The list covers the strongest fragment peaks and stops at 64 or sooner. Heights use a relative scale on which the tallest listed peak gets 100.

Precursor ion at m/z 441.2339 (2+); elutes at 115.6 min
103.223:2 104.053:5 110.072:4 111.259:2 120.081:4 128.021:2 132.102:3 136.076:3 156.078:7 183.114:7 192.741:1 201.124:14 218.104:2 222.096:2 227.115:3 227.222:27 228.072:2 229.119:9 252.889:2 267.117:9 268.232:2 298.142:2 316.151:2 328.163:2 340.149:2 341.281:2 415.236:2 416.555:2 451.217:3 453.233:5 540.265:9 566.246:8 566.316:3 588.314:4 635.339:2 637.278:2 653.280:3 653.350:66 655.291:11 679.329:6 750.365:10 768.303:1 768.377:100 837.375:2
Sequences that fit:
1) IDSLLDAL with a sodium ion in place of a proton (+21.982 Da); the site is not settled (strong)
Protein's organism: Danio rerio
Measured neutral mass: 880.453 Da
Annotated peaks: 132.102 is y1 | 201.124 is a2 | 229.119 is b2 | 298.142 is b3-H2O | 316.151 is b3 | 340.149 is y3 | 451.217 is int SLLD[Cation:Na] | 453.233 is y4 | 566.316 is y5 | 635.339 is y6-H2O | 653.350 is y6 | 679.329 is b6 | 750.365 is b7 | 768.377 is y7

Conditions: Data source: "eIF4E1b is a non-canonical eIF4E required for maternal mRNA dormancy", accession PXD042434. Source organism: Danio rerio. Anti-GFP agarose immunoprecipitation from oocyte or embryo lysates, on-bead tryptic digestion; nanoLC (PepMap C18, 120 min gradient) on Orbitrap Exploris 480 or Orbitrap Eclipse with FAIMS, data-dependent acquisition. Protein digestion was performed with trypsin. Frag. method: HCD.